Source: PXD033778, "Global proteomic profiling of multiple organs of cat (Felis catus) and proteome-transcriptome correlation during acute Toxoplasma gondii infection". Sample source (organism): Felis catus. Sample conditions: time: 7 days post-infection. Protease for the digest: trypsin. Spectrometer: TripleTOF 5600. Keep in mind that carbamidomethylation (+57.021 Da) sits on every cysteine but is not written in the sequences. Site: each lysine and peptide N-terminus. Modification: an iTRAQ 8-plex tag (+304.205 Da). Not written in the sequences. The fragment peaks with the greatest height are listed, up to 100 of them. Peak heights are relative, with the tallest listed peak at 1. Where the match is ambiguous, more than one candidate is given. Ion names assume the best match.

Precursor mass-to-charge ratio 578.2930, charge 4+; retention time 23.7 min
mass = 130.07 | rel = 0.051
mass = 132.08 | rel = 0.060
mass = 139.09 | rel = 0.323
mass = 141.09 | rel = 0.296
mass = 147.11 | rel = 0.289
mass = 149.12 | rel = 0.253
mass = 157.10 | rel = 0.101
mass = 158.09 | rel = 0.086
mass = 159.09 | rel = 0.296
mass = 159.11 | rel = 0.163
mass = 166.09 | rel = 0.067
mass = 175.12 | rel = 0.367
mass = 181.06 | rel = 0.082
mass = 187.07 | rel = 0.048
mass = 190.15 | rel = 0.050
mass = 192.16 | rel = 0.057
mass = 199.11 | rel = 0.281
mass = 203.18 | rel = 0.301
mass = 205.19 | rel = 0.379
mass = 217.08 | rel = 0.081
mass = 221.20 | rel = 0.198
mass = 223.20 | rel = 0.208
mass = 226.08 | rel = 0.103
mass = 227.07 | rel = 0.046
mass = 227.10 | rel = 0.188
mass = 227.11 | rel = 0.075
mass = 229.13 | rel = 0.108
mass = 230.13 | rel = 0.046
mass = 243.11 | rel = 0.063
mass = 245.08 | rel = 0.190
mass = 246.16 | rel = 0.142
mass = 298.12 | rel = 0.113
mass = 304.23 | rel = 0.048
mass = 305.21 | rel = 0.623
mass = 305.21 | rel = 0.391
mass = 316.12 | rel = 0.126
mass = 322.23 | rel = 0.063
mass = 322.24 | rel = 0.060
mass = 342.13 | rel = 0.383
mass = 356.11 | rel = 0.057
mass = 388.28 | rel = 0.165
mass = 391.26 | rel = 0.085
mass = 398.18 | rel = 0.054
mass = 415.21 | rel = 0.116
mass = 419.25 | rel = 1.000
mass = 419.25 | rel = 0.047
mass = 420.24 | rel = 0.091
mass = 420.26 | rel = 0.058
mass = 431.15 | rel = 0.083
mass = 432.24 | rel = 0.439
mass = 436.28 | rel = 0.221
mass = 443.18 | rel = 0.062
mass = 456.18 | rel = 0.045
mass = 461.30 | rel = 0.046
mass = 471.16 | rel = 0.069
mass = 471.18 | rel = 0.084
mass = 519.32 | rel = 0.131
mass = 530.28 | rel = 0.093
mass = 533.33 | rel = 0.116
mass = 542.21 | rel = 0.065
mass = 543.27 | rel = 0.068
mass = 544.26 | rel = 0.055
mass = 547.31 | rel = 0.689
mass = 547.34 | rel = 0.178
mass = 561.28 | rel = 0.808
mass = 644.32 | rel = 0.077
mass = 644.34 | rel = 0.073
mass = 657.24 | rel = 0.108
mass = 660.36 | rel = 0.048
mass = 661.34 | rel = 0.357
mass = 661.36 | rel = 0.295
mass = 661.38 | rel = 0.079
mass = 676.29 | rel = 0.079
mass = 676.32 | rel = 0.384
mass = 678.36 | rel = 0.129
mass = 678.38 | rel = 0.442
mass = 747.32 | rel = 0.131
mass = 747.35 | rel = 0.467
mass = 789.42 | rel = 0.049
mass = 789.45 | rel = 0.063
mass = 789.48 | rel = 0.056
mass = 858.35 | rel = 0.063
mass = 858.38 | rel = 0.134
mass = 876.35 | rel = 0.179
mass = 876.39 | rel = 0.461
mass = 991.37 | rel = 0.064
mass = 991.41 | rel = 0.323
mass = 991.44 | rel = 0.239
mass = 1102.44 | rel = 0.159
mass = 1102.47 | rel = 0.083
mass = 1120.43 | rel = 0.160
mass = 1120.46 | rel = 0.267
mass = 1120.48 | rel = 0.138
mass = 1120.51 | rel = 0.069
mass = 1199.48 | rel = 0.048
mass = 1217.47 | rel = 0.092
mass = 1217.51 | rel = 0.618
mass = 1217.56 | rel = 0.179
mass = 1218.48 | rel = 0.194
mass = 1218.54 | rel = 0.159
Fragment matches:
m/z 158.09: y1-NH3
m/z 159.09: imm. W
m/z 175.12: y1
m/z 229.13: y2-NH3
m/z 246.16: y2
m/z 316.12: internal DEA
m/z 342.13: internal PED
m/z 391.26: a1
m/z 415.21: y3-NH3
m/z 419.25: b1
m/z 432.24: y3
m/z 519.32: a2
m/z 530.28: b2-NH3
m/z 543.27: y4-H2O
m/z 544.26: y4-NH3
m/z 547.31: b2
m/z 547.34: b4²⁺
m/z 561.28: y4
m/z 657.24: internal PEDEAD
m/z 661.36: b3
m/z 676.32: y5
m/z 747.35: y6
m/z 858.38: y7-H2O
m/z 876.39: y7
m/z 991.41: y8
m/z 1102.44: y9-H2O
m/z 1120.46: y9
m/z 1199.48: y10-H2O
m/z 1217.51: y10
Peptide call: NQNKPEDEADEWAR
How sure: 99%
Next best: n/a
PTMs: only the fixed ones
Calculated monoisotopic mass: 2309.1498 Da
Error: -3.0 ppm
Explained intensity: 41%
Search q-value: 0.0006
Protein: LIM domain binding 3 (LDB3, A0ABI7WLY9)
Protein positions: 325-338
Measured neutral mass: 2309.143 Da
Residues whose order the peaks leave open: none